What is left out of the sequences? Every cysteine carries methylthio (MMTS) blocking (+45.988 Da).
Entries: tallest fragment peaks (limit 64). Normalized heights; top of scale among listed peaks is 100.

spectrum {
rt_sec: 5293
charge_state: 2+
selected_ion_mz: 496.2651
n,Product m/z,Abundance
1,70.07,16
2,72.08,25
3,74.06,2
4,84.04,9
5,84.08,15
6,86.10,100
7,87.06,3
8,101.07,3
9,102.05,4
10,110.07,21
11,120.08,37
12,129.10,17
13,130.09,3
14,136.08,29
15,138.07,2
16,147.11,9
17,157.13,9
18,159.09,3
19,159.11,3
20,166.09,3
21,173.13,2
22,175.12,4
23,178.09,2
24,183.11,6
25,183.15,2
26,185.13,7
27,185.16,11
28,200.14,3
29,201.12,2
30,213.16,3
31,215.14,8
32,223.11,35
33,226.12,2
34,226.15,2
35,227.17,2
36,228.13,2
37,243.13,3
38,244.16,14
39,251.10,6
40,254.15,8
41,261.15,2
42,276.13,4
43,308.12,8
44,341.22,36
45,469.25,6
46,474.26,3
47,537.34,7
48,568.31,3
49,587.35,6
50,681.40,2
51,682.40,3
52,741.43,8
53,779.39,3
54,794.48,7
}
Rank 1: SYGFPVPPK
Reliability: 0.99
Other possibilities: none found
Chemical formula: C49H70N10O12
Intensity explained: 50%
Bond coverage: 6 of 8
Residues the ladder does not order: S1-Y2, P5-V6
Interpreted peaks:
120.08  Imm-F
341.22  y3
223.11  a2
136.08  Imm-Y
72.08  Imm-V
129.10  y1-18
70.07  Imm-P
84.08  Imm-K-17
244.16  y2
147.11  y1
308.12  b3
741.43  y7
537.34  y5
251.10  b2
130.09  y1-17
226.15  y2-18

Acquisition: Origin (species): Saccharomyces cerevisiae. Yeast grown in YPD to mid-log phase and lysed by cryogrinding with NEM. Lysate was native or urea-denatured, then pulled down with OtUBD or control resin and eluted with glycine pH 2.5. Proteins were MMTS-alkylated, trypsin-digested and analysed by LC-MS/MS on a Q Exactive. Sample conditions: material: whole cell lysate, affinity pulldown eluate; medium: YPD; time: mid-exponential phase. Peptides were generated by digestion with trypsin. Tandem mass spectra were obtained on Q Exactive.